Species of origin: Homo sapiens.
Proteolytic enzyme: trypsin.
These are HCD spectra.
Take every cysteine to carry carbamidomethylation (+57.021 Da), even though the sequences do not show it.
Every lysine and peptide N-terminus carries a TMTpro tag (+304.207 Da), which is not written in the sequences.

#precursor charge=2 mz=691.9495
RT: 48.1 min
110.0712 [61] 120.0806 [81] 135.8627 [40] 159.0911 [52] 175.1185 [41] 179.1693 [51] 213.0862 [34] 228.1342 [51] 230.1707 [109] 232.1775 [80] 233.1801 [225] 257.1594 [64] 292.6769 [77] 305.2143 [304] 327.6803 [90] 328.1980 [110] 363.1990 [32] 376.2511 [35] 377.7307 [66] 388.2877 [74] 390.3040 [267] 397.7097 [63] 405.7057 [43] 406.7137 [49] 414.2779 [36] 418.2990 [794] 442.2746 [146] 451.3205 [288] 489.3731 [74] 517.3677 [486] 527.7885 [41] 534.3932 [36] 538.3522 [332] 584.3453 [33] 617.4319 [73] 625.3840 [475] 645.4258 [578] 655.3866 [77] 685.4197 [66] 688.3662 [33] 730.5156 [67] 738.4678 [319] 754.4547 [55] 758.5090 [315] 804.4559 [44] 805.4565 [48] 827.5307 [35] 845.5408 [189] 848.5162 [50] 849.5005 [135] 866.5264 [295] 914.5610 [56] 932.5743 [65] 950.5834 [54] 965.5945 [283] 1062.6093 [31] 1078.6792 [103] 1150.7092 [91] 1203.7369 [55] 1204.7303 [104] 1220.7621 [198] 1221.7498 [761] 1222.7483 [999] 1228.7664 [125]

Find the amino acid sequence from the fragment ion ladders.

Since the precursor at m/z 691.9495 has charge 2+, its neutral mass is 1381.884 Da.

y series read C-terminus first; origin at water plus a proton (19.018):
y1 451.3205: +432.3027 = K(+304.21)
y2 538.3522: +87.0317 = S
y3 625.3840: +87.0318 = S
y4 738.4678: +113.0838 = L/I
y5 866.5264: +128.0586 = Q
y6 965.5945: +99.0681 = V
From the final y ion to the whole peptide (MH+): 417.30 = L/I with the terminal +304.21

b ions, from the N-terminus, starting at a proton (1.007):
b1 418.2990: +417.2917 = L/I with the terminal +304.21
b2 517.3677: +99.0687 = V
b3 645.4258: +128.0581 = Q
b4 758.5090: +113.0832 = L/I
b5 845.5408: +87.0318 = S
b6 932.5743: +87.0335 = S
Interval from the last b ion to the full peptide (MH+ less H2O): 432.31 = K(+304.21)

Spectrum assigned to LVQLSSK (calc. 1381.879 Da). These steps cannot tell L from I.

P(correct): 99%
Fragment matches: 228.1342 (int. VQ) | 305.2143 (cleaved tag) | 390.3040 (a1) | 418.2990 (b1) | 451.3205 (y1) | 489.3731 (a2) | 517.3677 (b2) | 538.3522 (y2) | 617.4319 (a3) | 625.3840 (y3) | 645.4258 (b3) | 730.5156 (a4) | 738.4678 (y4) | 758.5090 (b4) | 827.5307 (b5-H2O) | 845.5408 (b5) | 848.5162 (y5-H2O) | 849.5005 (y5-NH3) | 866.5264 (y5) | 914.5610 (b6-H2O) | 932.5743 (b6) | 965.5945 (y6)